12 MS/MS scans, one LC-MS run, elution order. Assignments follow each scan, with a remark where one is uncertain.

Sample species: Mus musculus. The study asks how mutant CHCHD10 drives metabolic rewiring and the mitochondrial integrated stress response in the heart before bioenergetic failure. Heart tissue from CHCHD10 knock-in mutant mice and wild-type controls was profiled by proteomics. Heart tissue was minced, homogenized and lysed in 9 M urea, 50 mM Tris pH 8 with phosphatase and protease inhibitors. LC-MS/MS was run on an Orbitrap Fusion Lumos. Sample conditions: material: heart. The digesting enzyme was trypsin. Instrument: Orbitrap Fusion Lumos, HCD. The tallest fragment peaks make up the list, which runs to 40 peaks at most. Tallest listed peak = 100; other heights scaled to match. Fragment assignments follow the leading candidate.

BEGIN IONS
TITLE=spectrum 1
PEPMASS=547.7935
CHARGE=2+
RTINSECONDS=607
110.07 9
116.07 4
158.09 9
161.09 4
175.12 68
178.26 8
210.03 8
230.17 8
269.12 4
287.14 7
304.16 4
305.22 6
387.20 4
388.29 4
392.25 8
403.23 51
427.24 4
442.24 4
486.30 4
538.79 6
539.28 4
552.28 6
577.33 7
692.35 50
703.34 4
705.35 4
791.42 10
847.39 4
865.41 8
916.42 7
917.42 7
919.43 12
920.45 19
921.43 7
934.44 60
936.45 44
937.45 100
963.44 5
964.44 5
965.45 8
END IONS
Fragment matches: 158.09 y1-NH3 | 175.12 y1 | 287.14 y2-NH3 | 304.16 y2 | 305.22 intact tag | 392.25 b1 | 403.23 y3 | 538.79 parent-H2O²⁺ | 539.28 parent-NH3²⁺ | 577.33 b3 | 692.35 b4 | 703.34 y6 | 791.42 b5
Proposed peptides:
#1 [+304.2071]-SGQDVER (0.95)

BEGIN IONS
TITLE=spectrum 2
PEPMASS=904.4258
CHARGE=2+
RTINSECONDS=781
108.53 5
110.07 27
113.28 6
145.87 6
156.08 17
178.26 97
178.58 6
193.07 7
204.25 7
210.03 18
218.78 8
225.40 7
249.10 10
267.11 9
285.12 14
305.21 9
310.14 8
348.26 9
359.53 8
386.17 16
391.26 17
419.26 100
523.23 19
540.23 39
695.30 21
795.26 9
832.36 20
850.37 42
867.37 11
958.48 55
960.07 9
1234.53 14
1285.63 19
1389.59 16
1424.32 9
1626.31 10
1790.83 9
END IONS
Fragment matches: 110.07 H immonium | 156.08 y1 | 267.11 y2-H2O | 285.12 y2 | 305.21 intact tag | 386.17 y3 | 391.26 a1 | 419.26 b1 | 523.23 y4 | 540.23 internal PPETD | 695.30 y12²⁺ | 832.36 y7-H2O | 850.37 y7 | 958.48 b6 | 1285.63 b9 | 1389.59 y12
Proposed peptides:
#1 [+304.2071]-NPPETDPTEHTEH (0.99)

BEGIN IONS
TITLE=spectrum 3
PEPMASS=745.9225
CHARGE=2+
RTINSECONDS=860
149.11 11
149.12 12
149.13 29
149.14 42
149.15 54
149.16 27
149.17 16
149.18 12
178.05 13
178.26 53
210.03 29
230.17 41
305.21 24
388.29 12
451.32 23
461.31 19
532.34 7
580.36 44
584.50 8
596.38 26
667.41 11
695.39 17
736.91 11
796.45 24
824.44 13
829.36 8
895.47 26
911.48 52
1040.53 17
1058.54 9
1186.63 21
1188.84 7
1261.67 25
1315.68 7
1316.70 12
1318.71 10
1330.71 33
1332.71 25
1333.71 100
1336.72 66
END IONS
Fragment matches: 305.21 intact tag | 451.32 y1 | 580.36 y2 | 596.38 b2 | 667.41 b3 | 695.39 y3 | 736.91 parent-H2O²⁺ | 796.45 b4 | 824.44 y4 | 895.47 y5 | 911.48 b5 | 1040.53 b6
Proposed peptides:
#1 YK[+304.2071]AEDEK[+304.2071] (0.98)

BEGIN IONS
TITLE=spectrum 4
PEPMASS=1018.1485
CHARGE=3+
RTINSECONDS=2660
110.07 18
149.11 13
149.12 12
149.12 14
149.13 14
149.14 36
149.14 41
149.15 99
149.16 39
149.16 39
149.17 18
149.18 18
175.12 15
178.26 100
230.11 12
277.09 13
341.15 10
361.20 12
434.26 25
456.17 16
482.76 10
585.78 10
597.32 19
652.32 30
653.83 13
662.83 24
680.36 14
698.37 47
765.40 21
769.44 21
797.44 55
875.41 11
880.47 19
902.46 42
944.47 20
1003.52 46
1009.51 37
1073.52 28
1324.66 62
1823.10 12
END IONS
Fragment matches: 110.07 H immonium | 175.12 y1 | 277.09 internal M[+15.9949]E | 341.15 internal PDQ | 361.20 y2 | 434.26 b1 | 456.17 internal PDQD | 597.32 b2 | 652.32 y4 | 653.83 y10-H2O²⁺ | 662.83 y10²⁺ | 680.36 b3-H2O | 698.37 b3 | 765.40 y5 | 769.44 a4 | 797.44 b4 | 875.41 y15-NH3²⁺ | 880.47 b5-CH4SO | 902.46 y6 | 944.47 b5 | 1003.52 y7 | 1009.51 b6-CH4SO | 1073.52 b6 | 1324.66 y10
Proposed peptides:
#1 [+304.2071]-EYTVM[+15.9949]EPDQDGAAPSHTHIYQWR picked at isotope +1 (0.98)

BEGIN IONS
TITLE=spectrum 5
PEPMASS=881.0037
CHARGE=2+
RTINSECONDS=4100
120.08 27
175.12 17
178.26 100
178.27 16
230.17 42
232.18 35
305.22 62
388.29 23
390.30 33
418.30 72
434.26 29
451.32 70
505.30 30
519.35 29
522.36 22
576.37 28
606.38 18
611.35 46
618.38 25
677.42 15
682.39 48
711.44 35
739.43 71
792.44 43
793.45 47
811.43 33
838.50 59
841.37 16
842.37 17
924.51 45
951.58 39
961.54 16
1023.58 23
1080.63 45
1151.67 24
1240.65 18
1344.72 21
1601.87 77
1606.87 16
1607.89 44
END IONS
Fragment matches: 305.22 intact tag | 434.26 b1 | 451.32 y1 | 505.30 b2 | 522.36 y2 | 618.38 b3
Proposed peptides:
#1 [+304.2071]-EALMSGTLMAK[+304.2071] picked at isotope +1 (0.65)
#2 other (0.35)

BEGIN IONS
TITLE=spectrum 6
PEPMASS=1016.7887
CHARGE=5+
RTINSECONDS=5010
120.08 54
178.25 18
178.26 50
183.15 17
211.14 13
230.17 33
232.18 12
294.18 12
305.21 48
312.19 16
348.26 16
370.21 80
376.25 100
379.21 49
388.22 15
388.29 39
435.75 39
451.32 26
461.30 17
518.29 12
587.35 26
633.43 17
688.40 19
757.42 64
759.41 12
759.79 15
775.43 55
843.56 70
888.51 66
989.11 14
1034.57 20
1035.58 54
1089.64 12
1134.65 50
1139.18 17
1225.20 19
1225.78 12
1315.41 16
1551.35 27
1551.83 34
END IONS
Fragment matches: 120.08 F immonium | 183.15 internal PL-CO | 211.14 internal PL | 294.18 internal PLT-H2O | 305.21 intact tag | 312.19 internal PLT | 348.26 a1 | 376.25 b1 | 451.32 y1 | 587.35 b3 | 633.43 internal TVK[+304.2071] | 688.40 b4 | 757.42 b5-H2O | 759.79 y15³⁺ | 775.43 b5 | 843.56 internal PLTVK[+304.2071] | 888.51 b6 | 989.11 b13²⁺ | 1034.57 y24³⁺ | 1035.58 b7 | 1089.64 y14²⁺ | 1134.65 b8 | 1139.18 y15²⁺ | 1225.20 y17²⁺ | 1225.78 y5 | 1315.41 y29³⁺ | 1551.35 y24²⁺
Proposed peptides:
#1 [+304.2071]-APNTSLFVPLTVK[+304.2071]PQGPSADGDVGAELTRPLDK[+304.2071]NEVK[+304.2071] picked at isotope +2 (0.85)
#2 other (0.15)

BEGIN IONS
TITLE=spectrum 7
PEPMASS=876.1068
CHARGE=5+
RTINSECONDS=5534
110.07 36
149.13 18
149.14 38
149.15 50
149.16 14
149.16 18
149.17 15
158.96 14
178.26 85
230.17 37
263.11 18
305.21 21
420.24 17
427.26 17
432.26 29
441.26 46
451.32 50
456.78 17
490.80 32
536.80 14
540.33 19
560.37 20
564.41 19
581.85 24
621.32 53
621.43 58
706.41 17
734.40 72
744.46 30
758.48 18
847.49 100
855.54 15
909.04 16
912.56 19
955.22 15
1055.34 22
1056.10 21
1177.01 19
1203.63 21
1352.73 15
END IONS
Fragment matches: 110.07 H immonium | 305.21 intact tag | 420.24 b1 | 451.32 y1 | 456.78 y6²⁺ | 536.80 y7²⁺ | 564.41 y2 | 621.32 b3 | 621.43 y3 | 706.41 a4 | 734.40 b4 | 758.48 y4 | 847.49 b5 | 855.54 y5 | 912.56 y6 | 955.22 b18³⁺ | 1177.01 y24³⁺ | 1203.63 y8
Proposed peptides:
#1 [+304.2071]-DNSILPPLDK[+304.2071]EK[+304.2071]GETLLSPLVMC[+57.0215]GPHGLK[+304.2071] picked at isotope +1 (0.90)

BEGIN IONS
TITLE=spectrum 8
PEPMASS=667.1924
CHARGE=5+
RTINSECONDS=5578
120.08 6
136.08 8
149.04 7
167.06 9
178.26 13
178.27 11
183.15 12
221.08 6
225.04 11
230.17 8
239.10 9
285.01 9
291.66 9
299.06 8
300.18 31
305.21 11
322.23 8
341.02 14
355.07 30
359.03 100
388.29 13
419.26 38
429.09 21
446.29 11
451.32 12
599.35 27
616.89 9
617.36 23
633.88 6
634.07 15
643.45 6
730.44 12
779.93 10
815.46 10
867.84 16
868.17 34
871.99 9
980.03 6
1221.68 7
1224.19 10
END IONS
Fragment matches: 120.08 F immonium | 136.08 Y immonium | 305.21 intact tag | 419.26 b1 | 446.29 y5²⁺ | 599.35 b3-H2O | 617.36 b3 | 633.88 y8²⁺ | 643.45 internal PLK[+304.2071] | 730.44 b4 | 779.93 y10²⁺ | 815.46 y11²⁺ | 867.84 y17³⁺ | 868.17 y17³⁺ 13C | 871.99 y12²⁺ | 980.03 y14²⁺
Proposed peptides:
#1 [+304.2071]-NPTIPLK[+304.2071]SELAYEIFDK[+304.2071]GQVR picked at isotope +1 (0.90)

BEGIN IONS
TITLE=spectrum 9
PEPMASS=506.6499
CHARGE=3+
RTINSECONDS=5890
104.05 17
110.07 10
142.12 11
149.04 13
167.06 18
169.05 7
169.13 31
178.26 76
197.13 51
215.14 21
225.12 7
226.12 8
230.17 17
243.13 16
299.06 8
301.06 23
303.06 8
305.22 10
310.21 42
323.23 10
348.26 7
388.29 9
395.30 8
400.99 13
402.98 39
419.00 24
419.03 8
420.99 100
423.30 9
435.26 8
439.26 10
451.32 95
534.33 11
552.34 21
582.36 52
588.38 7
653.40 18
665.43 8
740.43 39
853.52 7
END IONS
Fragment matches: 104.05 M immonium | 215.14 a2 | 225.12 b2-H2O | 243.13 b2 | 305.22 intact tag | 310.21 internal LPV | 423.30 internal LLPV | 435.26 b4-H2O | 451.32 y1 | 534.33 b5-H2O | 552.34 b5 | 582.36 y2 | 653.40 y3 | 665.43 b6 | 740.43 y4 | 853.52 y5
Proposed peptides:
#1 ELLPVLISAMK[+304.2071] (0.99)

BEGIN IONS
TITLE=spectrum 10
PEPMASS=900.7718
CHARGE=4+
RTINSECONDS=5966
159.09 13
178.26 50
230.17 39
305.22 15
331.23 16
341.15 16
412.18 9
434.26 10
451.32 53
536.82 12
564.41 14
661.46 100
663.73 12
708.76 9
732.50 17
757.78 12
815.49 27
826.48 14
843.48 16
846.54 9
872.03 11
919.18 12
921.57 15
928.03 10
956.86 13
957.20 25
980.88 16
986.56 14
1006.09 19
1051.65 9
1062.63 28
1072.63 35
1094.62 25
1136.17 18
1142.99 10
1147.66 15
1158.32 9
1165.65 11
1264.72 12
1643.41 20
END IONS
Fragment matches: no ion series assigned
Proposed peptides: unidentified

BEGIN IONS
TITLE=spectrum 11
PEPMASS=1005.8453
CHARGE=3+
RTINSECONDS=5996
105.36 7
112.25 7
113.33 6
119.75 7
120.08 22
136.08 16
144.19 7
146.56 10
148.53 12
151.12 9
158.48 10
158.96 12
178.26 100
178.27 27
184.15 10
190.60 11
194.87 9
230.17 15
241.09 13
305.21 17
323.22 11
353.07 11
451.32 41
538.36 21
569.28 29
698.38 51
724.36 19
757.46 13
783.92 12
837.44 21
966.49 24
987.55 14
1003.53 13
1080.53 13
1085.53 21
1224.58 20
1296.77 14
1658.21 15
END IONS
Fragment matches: 120.08 F immonium | 305.21 intact tag | 451.32 y1 | 538.36 y2 | 698.38 y3 | 724.36 b4 | 837.44 b5 | 966.49 b6 | 1080.53 b7 | 1085.53 y7 | 1224.58 b9
Proposed peptides:
#1 [+304.2071]-GTTC[+57.0215]LENGSFLLNFAGC[+57.0215]AVC[+57.0215]SK[+304.2071] picked at isotope +1 (0.90)

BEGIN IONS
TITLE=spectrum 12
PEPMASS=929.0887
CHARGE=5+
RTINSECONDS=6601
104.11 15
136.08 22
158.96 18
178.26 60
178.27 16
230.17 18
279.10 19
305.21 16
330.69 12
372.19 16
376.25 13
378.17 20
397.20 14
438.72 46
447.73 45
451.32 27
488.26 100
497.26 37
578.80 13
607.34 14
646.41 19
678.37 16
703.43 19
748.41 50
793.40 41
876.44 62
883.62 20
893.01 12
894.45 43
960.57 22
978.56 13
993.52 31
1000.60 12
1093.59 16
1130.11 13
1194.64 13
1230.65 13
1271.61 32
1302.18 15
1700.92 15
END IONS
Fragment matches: 136.08 Y immonium | 305.21 intact tag | 376.25 b1 | 378.17 internal VYD | 451.32 y1 | 607.34 b4 | 678.37 b5 | 793.40 b6 | 876.44 b7-H2O | 883.62 y2 | 893.01 y9²⁺ | 894.45 b7 | 993.52 b8 | 1093.59 y13²⁺ | 1194.64 y15²⁺ | 1271.61 b10 | 1302.18 y18²⁺
Proposed peptides:
#1 [+304.2071]-AGSSADTVYDVVVSGGGLVGSAMAC[+57.0215]ALGHDIHFHDK[+304.2071]K[+304.2071] (0.90)